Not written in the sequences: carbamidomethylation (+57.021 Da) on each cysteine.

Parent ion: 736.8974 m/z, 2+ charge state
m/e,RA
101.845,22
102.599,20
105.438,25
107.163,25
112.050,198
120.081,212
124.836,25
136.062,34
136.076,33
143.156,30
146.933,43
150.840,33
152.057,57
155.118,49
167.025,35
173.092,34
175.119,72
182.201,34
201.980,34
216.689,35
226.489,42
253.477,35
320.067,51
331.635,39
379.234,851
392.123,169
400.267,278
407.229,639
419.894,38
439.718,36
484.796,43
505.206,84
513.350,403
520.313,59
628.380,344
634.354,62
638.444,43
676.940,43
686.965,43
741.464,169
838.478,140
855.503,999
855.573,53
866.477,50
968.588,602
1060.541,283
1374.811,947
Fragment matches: 175.119: y1 +R, 400.267: y3 +PK, 513.350: y4 +L, 628.380: y5 +D, 741.464: y6 +I, 855.503: y7 +N, 968.588: y8 +I, 484.796: y8 2+, 392.123: b3 +[Gln->pyro-Glu]-QLS[Phospho], 505.206: b4 +I, 838.478: y7-NH3, 407.229: b4-H3PO4, 520.313: b5-H3PO4, 634.354: b6-H3PO4
Interpretation: [Gln->pyro-Glu]-QLS[Phospho]IINIDLPKR, probability 99%
Modifications: cyclisation to pyroglutamate on the N-terminus and phosphorylation on S3
Theoretical neutral mass: 1471.7800 Da
Precursor error: +0.2 ppm
Bond coverage: 8 of 11
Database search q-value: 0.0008
Protein: Phosphorylase b kinase regulatory subunit (A0A913XBP7)
Neutral mass: 1471.780 Da

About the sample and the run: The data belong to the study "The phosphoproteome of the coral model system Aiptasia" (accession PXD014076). Species of origin: Exaiptasia diaphana. Sample details: material: whole anemones; extract: TiO2 phosphopeptide enrichment after high pH fractionation. The protease here was trypsin. Fragment peaks have been charge-reduced to 1+ wherever their charge could be determined.